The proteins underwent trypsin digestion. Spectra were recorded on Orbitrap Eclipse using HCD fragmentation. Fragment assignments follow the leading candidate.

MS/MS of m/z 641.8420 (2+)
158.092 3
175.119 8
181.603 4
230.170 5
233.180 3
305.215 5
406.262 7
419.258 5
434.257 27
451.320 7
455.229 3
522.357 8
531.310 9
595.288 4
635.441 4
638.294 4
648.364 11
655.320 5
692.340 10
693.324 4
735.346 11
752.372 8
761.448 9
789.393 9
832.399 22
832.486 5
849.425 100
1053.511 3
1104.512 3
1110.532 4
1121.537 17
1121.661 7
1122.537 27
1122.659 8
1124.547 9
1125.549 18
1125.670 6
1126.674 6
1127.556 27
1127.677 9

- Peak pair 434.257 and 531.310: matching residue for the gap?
  Observed 97.053, residue mass 97.053, matched to proline (P).

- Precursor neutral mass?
  1281.669 Da, i.e. (m/z − 1.00728) × 2.

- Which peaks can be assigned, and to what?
  175.12: y1, 655.32: y5, 752.37: y6, 849.43: y7, 434.26: b1, 531.31: b2, 158.09: y1-NH3, 638.29: y5-NH3, 735.35: y6-NH3, 832.40: y7-NH3, 406.26: a1, 455.23: internal-PPPY, 305.22: intact tag

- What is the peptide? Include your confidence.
  (tmtpro)-EPPPYGYR (fairly confident, 95%)